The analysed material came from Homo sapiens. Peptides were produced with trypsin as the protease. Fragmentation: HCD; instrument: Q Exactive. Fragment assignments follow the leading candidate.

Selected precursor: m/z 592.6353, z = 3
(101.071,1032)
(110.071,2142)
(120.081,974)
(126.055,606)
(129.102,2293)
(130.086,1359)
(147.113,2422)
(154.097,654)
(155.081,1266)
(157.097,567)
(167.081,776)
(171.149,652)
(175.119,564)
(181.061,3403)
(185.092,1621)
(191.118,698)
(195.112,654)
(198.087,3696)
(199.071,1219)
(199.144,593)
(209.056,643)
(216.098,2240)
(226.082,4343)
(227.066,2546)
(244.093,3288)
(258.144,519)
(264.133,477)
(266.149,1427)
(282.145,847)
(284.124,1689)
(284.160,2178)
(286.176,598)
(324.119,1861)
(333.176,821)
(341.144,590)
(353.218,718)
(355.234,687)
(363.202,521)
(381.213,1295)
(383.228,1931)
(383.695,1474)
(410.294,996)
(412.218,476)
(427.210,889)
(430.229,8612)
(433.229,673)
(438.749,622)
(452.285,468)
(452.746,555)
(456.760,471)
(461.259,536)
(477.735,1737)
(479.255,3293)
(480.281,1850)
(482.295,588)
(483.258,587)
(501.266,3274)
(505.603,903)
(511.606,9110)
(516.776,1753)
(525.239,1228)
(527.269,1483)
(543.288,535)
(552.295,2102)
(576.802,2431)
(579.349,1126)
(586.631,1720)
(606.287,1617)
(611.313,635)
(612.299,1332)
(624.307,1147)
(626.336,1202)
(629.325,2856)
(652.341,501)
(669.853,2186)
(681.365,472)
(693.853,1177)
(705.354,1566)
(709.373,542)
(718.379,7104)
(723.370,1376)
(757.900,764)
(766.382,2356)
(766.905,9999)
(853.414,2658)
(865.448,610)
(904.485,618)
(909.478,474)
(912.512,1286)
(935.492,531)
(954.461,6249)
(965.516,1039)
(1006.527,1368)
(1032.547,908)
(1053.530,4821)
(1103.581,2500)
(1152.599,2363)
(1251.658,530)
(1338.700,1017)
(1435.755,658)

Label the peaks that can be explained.
147.113 (y(1)), 333.176 (y(3)), 430.229 (y(4)), 501.266 (y(5)), 629.325 (y(6)), 766.382 (y(7)), 383.695 (y(7) 2+), 853.414 (y(8)), 427.210 (y(8) 2+), 954.461 (y(9)), 477.735 (y(9) 2+), 1053.530 (y(10)), 527.269 (y(10) 2+), 1152.599 (y(11)), 576.802 (y(11) 2+), 1251.658 (y(12)), 626.336 (y(12) 2+), 1338.700 (y(13)), 669.853 (y(13) 2+), 1435.755 (y(14)), 718.379 (y(14) 2+), 479.255 (y(14) 3+), 766.905 (y(15) 2+), 511.606 (y(15) 3+), 244.093 (b(2)), 341.144 (b(3)), 723.370 (b(7)), 129.102 (y(1)-H2O), 130.086 (y(1)-NH3), 258.144 (y(2)-H2O), 412.218 (y(4)-H2O), 483.258 (y(5)-H2O), 611.313 (y(6)-H2O), 612.299 (y(6)-NH3), 709.373 (y(14)-H2O 2+), 757.900 (y(15)-H2O 2+), 226.082 (b(2)-H2O), 227.066 (b(2)-NH3), 324.119 (b(3)-NH3), 606.287 (b(6)-H2O), 705.354 (b(7)-H2O), 101.071 (a(1)), 216.098 (a(2)), 586.631 (precursor-H2O 3+), 155.081 (internal-PG), 157.097 (internal-PS-CO), 167.081 (internal-PS-H2O), 171.149 (internal-VV-CO), 185.092 (internal-PS), 195.112 (internal-PP), 199.144 (internal-VV), 264.133 (internal-PPS-H2O), 266.149 (internal-PSV-H2O), 282.145 (internal-PPS), 284.124 (internal-PGE), 284.160 (internal-PSV), 286.176 (internal-SVV), 381.213 (internal-PPSV), 383.228 (internal-PSVV), 480.281 (internal-PPSVV), 482.295 (internal-PSVVV), 579.349 (internal-PPSVVV), 110.071 (imm H)

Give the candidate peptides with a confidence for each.
QDPPSVVVTSHQAPGEK [0.99]